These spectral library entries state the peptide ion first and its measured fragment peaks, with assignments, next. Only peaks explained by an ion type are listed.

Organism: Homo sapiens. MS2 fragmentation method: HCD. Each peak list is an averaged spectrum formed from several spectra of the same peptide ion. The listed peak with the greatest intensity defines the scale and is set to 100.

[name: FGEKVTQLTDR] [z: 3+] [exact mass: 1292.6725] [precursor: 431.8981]
m/z	intensidad	asignación
120.081	100.00	imm F
129.112	2.48	imm R
158.092	8.98	y(1)-NH3
159.076	3.27	int GE-CO
173.128	71.58	int VT-CO
175.119	61.53	y(1)
177.102	4.06	a(2)
187.071	2.40	int GE
201.123	12.24	int VT
205.097	4.20	b(2)
212.102	4.40	int TQ-H2O
230.113	2.51	int TQ
240.134	6.22	int EK-H2O
258.144	8.16	int EK
273.119	2.69	y(2)-NH3
290.146	5.73	y(2)
297.156	2.17	int GEK-H2O
315.165	2.23	int GEK
391.193	18.90	y(3)
504.277	18.89	y(4)
543.287	2.35	b(5)-H2O
561.303	2.19	b(5)
615.307	5.48	y(5)-NH3
733.382	23.81	y(6)
815.424	3.02	y(7)-NH3
832.453	11.16	y(7)
//
P(correct): 99%

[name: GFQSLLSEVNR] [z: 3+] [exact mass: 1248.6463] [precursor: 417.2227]
m/z	intensidad	asignación
120.081	85.94	imm F
173.129	62.16	int SL-CO
175.119	54.00	y(1)
177.103	80.18	a(2)
201.123	12.85	int SL
205.097	9.03	b(2)
272.135	17.82	y(2)-NH3
289.163	29.42	y(2)
388.231	73.49	y(3)
402.179	11.02	b(4)-H2O
517.279	32.20	y(4)
604.304	100.00	y(5)
//
P(correct): 99%

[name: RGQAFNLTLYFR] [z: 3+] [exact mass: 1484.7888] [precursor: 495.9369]
m/z	intensidad	asignación
120.080	100.00	imm F
136.074	35.60	imm Y
175.118	42.11	y(1)
413.224	57.13	b(4)
485.250	42.19	y(3)
560.291	33.74	b(5)
598.335	42.63	y(4)
674.336	58.79	b(6)
699.380	32.67	y(5)
//
P(correct): 99%

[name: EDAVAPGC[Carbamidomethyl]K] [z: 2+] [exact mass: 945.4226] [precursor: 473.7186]
m/z	intensidad	asignación
102.055	6.08	a(1)
127.087	7.63	int PG-CO
129.102	7.92	y(1)-H2O
133.043	6.04	imm C(cam)
143.118	7.05	int AV-CO
147.113	6.29	y(1)
155.082	8.33	int PG
171.113	4.24	int AV
217.082	6.29	a(2)
227.067	10.94	b(2)-H2O
231.113	5.86	y(4)++
245.077	15.52	b(2)
298.103	9.41	b(3)-H2O
307.143	15.28	y(2)
315.112	10.51	int PGC[Carbamidomethyl]
316.114	21.41	b(3)
364.165	18.74	y(3)
386.150	7.51	int APGC[Carbamidomethyl]
397.171	13.83	b(4)-H2O
443.207	4.63	y(4)-H2O
461.218	100.00	y(4)
532.255	65.38	y(5)
631.324	13.37	y(6)
702.360	10.61	y(7)
817.387	2.28	y(8)
//
P(correct): 99%

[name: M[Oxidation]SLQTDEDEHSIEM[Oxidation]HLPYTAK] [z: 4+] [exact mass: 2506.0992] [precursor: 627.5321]
m/z	intensidad	asignación
101.071	11.70	imm Q
102.055	10.90	imm E
110.072	33.45	imm H
129.102	34.30	y(1)-H2O
130.087	13.43	y(1)-NH3
136.076	13.54	imm Y
147.113	22.86	y(1)
171.077	8.91	b(2)-CH4SO
201.124	29.37	y(2)-NH3
207.080	16.00	a(2)
218.150	8.39	y(2)
235.075	32.25	b(2)
319.198	14.07	y(3)
348.160	21.22	b(3)
362.172	8.65	int PYT
415.234	5.70	y(7)++
488.751	6.83	y(8)++
579.315	100.00	y(5)
677.972	17.80	y(17)+++
692.398	18.04	y(6)
//
P(correct): 99%